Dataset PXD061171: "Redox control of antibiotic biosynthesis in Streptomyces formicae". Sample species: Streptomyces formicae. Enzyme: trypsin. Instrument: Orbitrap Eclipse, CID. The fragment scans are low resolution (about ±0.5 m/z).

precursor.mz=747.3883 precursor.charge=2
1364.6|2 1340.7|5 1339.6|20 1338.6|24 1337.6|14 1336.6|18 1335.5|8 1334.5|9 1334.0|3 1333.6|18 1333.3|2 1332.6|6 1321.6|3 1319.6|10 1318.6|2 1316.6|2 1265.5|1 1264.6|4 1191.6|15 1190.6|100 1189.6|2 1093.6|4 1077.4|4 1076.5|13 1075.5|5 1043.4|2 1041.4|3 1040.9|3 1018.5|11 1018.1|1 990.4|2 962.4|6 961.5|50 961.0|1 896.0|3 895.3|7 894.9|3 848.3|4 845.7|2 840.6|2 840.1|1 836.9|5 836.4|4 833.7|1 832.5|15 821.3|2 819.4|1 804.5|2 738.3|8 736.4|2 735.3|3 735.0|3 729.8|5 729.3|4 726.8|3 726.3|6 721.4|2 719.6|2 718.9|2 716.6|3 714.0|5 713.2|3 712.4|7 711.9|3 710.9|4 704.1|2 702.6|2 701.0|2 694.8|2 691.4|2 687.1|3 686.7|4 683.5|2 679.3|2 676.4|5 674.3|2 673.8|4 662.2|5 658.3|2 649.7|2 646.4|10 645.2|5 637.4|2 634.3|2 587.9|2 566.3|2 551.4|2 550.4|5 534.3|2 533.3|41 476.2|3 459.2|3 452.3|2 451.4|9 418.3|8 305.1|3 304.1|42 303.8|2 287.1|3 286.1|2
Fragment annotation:
b7	1190.6
y7	961.5
y2	304.1
b2	533.3
b4	832.5
b7+i	1191.6
y8	1076.5
b5	1018.5
b3	646.4
b8	1319.6
b1	418.3
prec-H2O^2	738.3
y7+i	962.4
y5	662.2
y5-NH3	645.2
b6	1075.5
y8+i	1077.4
y4-NH3	459.2
y2-NH3	287.1
y4	476.2
b2+i	534.3
Assignment: [TMTpro]-LDLWWGDER
Assignment confidence: firm
PTMs: a TMTpro tag on the N-terminus; Elemental formula: C63[13C]7H101N15[15N]2O19; Calculated mass: 1492.7635 Da; Protein match: 6-phosphogluconolactonase (pgl, A0A291Q556); Location: 69-77; Protein's organism: Streptomyces formicae; Measured neutral mass: 1492.762 Da